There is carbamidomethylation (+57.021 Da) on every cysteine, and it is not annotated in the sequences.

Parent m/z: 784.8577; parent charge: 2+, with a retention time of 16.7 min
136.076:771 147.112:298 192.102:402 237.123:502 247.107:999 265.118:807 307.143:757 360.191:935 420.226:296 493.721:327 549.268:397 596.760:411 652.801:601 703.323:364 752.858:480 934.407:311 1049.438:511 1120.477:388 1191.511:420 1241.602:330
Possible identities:
  YTLAADM[Oxidation]THEICK (99%)
Modified residues: oxidation on M7; Molecular formula: C66H105N17O23S2; Calculated mass: 1567.7011 Da; Error: -0.1 ppm; Backbone bonds with an ion: 10 of 12; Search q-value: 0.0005; Precursor neutral mass: 1567.701 Da; Residues whose order the peaks leave open: M7-H9
Matched peaks: 147.112 [y1]; 307.143 [y2]; 420.226 [y3]; 549.268 [y4]; 934.407 [y7]; 1049.438 [y8]; 1120.477 [y9]; 1191.511 [y10]; 652.801 [y11(2+)]; 703.323 [y12(2+)]; 265.118 [b2]; 247.107 [b2-18]; 360.191 [b3-18]; 237.123 [a2]; 752.858 [p-64(2+)]; 136.076 [immonium Y]

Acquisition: Recorded for this sample: material: biological traces on historical clothing; extract: SDS-PAGE single band, trypsin digest. Peptides were produced with trypsin as the protease. Spectra from Orbitrap Astral.